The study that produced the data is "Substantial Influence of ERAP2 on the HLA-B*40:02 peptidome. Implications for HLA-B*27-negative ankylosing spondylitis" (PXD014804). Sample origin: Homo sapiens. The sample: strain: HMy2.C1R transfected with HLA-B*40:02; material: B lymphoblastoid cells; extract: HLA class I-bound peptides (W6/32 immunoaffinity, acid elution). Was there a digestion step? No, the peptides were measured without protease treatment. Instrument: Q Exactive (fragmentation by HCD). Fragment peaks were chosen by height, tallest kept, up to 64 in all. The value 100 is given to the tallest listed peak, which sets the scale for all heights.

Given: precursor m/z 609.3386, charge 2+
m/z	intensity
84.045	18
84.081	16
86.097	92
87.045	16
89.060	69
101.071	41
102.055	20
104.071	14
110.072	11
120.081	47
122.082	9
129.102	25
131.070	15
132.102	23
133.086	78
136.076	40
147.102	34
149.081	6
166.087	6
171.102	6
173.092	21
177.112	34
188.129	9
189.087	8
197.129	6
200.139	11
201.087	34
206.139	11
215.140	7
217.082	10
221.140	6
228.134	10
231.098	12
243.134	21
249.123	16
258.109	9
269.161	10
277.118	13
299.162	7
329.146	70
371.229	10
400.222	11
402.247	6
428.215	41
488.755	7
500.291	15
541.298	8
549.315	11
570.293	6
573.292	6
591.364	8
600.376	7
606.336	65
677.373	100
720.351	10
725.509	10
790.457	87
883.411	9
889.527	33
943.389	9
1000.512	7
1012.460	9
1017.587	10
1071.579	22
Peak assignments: 84.05 imm. E-H2O; 86.10 imm. L/I; 101.07 imm. Q; 102.06 imm. E; 120.08 imm. F; 132.10 y1; 173.09 a2; 200.14 int(QV-CO); 201.09 b2; 228.13 int(QV); 258.11 int(EQ); 329.15 b3; 400.22 a4; 402.25 y3; 428.22 b4; 541.30 b5; 549.32 y4; 606.34 y5; 677.37 y6; 790.46 y7; 889.53 y8; 1017.59 y9
Sequences that fit:
#1 AEQVIAGFNRL: 0.99
PTMs: none
Formula: C54H88N16O16
Share of listed intensity explained: 54%
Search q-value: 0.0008
Protein: Prefoldin subunit 2 (PFDN2, Q9UHV9)
Residues: 23-33
Neutral mass: 1216.663 Da
Order taken from the database: A1-E2, N9-R10